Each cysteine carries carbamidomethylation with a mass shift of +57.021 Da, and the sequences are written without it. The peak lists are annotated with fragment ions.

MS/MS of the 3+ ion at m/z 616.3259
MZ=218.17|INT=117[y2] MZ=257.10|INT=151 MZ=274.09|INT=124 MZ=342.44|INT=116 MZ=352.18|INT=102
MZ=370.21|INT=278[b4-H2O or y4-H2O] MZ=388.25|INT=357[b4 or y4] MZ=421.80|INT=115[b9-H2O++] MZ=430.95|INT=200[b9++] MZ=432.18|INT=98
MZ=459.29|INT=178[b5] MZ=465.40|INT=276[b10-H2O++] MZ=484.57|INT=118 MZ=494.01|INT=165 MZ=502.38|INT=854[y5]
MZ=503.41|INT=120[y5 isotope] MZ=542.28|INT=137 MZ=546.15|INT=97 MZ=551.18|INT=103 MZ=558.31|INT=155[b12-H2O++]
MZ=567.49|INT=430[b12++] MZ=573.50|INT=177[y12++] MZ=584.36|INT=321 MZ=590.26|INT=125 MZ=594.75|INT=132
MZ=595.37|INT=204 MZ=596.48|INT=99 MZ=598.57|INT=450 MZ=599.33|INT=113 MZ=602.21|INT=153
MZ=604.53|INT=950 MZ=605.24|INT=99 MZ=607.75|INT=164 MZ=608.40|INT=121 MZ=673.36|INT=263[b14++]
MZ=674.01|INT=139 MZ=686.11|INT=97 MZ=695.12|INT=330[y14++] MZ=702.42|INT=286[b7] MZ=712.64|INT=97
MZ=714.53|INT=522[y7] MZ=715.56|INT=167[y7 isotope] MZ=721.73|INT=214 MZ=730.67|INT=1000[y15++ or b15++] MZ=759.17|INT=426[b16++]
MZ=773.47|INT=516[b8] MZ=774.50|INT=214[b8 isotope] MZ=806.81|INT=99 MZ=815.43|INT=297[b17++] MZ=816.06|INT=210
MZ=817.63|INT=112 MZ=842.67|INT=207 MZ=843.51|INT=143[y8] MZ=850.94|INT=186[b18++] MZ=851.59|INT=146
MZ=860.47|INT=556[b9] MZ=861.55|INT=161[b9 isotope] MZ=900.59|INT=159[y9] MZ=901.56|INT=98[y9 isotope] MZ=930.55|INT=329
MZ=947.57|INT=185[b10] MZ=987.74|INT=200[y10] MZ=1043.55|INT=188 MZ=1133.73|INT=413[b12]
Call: (carb)-GSSLASRASSGEVLNGLAK [probable]
Modifications: carbamylation on the N-terminus; Mass error: +0.8 ppm; Matched intensity: 61%; Bonds covered: 11 of 18; Species: Bacillus subtilis; Neutral mass: 1845.956 Da; Order taken from the database: G1-A5, S6-R7, V13-L14, N15-G16

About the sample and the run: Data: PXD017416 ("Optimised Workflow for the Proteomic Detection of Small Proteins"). Species: Bacillus subtilis subsp. subtilis str. 168. The sample: strain: 168 trp+; material: cells; extract: Lys-C digest; method: LTQ Orbitrap Elite, CID. Precursors were fragmented using CID. Fragment m/z values are accurate only to about 0.5.